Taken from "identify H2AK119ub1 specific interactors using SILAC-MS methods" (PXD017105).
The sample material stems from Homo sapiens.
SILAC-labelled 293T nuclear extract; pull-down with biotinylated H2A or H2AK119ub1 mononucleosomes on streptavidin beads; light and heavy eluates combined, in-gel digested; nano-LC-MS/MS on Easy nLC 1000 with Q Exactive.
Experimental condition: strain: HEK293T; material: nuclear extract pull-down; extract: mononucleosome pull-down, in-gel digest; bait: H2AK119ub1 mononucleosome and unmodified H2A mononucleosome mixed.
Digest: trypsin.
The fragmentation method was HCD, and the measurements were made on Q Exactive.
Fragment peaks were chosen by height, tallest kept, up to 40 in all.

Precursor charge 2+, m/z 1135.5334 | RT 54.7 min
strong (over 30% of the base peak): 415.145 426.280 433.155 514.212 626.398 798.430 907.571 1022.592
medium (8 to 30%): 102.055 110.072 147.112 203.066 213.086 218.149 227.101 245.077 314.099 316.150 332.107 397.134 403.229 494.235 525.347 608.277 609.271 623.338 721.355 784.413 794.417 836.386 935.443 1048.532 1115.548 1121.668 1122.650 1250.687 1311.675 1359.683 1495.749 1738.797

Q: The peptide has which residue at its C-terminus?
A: Lysine, symbol K.

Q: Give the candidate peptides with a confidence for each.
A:
- DSETVDEDEEVDPALTVGTIK(+8): 99%

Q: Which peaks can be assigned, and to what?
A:
y4: 426.280
y5: 525.347
y6: 626.398
y9: 907.571
y10: 1022.592
y11: 1121.668
b2: 203.066
b3: 332.107
b4: 433.155
b3-H2O: 314.099
b4-H2O: 415.145
b5-H2O: 514.212
internal-DP: 213.086
internal-DE: 245.077
internal-TVD: 316.150
Imm-E: 102.055

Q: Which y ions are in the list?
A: y4, y5, y6, y9, y10 and y11.

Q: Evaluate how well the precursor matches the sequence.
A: Compared with the calculated m/z (1135.5361), the error amounts to -2.4 ppm.